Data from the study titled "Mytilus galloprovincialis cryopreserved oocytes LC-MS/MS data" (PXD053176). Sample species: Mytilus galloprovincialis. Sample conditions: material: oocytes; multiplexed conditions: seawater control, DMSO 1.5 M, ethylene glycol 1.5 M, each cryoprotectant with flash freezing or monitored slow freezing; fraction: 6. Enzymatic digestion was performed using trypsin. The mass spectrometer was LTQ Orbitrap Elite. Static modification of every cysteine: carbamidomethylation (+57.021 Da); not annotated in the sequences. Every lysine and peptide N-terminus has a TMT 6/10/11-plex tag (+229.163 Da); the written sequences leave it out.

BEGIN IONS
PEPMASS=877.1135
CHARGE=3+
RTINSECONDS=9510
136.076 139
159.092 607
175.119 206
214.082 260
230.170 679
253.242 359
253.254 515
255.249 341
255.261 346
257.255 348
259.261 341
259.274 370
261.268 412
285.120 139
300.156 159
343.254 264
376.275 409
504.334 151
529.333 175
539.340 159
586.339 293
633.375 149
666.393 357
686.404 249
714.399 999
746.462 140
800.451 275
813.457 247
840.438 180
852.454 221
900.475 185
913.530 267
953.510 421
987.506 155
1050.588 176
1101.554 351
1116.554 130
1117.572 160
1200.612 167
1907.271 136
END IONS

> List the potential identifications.
LNEQWSNVANQYTSSIYNIR (confident, 99%)

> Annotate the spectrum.
175.12  y1
852.45  y7
953.51  y8
1116.55  y9
343.25  b1
586.34  b3
714.40  b4
900.48  b5
987.51  b6
1101.55  b7
1200.61  b8
686.40  a4
136.08  imm Y
159.09  imm W
230.17  intact tag